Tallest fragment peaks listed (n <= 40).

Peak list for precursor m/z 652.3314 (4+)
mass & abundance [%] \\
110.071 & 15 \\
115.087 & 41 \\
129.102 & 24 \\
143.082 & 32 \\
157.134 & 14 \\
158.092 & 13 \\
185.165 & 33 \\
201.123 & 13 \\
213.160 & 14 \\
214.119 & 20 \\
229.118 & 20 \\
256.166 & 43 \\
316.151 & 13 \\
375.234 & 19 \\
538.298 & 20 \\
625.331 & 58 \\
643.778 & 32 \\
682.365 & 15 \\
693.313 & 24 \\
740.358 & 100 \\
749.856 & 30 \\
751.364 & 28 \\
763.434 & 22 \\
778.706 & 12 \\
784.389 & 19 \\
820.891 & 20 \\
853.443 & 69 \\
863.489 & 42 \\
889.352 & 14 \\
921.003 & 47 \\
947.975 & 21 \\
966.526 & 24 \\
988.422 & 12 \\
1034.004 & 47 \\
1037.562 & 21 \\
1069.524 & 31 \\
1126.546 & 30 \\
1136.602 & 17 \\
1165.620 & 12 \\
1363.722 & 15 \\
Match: AAIVNAGDGAHEHPTQALLDSYSIR
Confidence: confident
Chemical formula: C112H176N34O38
Monoisotopic mass: 2605.2885 Da
Matched intensity: 74%
Cleavages seen: 15 of 24
Protein's organism: Cellulophaga lytica
Measured neutral mass: 2605.296 Da
Interpreted peaks: 110.071 is immonium H | 115.087 is a2 | 143.082 is b2 | 158.092 is y1-NH3 | 185.165 is int IV-CO | 201.123 is int SI | 213.160 is int IV | 214.119 is int VN | 229.118 is int LD | 256.166 is b3 | 316.151 is int LDS | 375.234 is y3 | 538.298 is y4 | 625.331 is y5 | 682.365 is y12(2+) | 740.358 is y6 | 751.364 is y21(3+) | 784.389 is y22(3+) | 820.891 is b17(2+) | 853.443 is y7 | 947.975 is y17(2+) | 966.526 is y8 | 1034.004 is y19(2+) | 1037.562 is y9 | 1069.524 is y20(2+) | 1126.546 is y21(2+) | 1165.620 is y10 | 1363.722 is y12

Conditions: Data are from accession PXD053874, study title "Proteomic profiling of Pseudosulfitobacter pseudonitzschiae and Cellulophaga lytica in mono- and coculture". Species listed for the study: Cellulophaga lytica and Pseudosulfitobacter pseudonitzschiae. Conditions of this sample: material: cells from agar colonies; medium: RMAR agar (1.2% agar). Digestion: trypsin. Setup: Orbitrap Exploris 480, HCD.